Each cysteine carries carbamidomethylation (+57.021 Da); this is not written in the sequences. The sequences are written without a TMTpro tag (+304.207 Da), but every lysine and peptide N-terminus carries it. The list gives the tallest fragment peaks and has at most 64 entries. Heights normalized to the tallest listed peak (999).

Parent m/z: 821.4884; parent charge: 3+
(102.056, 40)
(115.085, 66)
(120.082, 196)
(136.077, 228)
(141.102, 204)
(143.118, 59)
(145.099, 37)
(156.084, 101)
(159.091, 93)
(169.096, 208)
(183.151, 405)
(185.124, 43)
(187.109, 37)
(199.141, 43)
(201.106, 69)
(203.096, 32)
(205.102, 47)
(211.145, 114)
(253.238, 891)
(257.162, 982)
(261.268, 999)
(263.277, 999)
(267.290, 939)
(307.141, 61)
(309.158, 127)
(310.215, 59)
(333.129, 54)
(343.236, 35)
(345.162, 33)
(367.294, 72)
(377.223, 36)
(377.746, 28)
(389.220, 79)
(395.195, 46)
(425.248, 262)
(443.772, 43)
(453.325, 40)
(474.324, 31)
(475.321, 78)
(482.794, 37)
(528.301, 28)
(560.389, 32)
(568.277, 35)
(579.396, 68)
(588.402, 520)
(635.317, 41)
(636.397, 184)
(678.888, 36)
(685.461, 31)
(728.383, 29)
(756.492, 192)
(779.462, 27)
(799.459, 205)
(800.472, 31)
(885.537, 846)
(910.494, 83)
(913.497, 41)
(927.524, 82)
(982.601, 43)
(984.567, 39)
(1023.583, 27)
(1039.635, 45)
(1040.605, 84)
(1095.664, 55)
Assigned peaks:
636.397 → y3
799.459 → y4
927.524 → y5
1040.605 → y6
475.321 → b2
588.402 → b3
685.461 → b4
756.492 → b5
885.537 → b6
982.601 → b7
1095.664 → b8
910.494 → y5-17
1023.583 → y6-17
310.215 → internal-PIV
395.195 → internal-PAEP
102.056 → immonium E
136.077 → immonium Y
Interpretation: GLLPAEPIVDILQYGQK
Posterior probability: 0.99
Elemental formula: C102[13C]14H190N22[15N]4O31; Mass error: -0.3 ppm; Precursor neutral mass: 2461.443 Da

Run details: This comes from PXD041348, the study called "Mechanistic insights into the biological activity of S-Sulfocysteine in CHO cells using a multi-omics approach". The specimen is from Cricetulus griseus. Sample details: run type: fraction series; strain: CHO-K1 GS; material: cells; extract: tryptic peptides, high pH reversed-phase fraction; fraction: fraction 4. The proteins had been digested by trypsin. The peptides were measured on timsTOF Pro.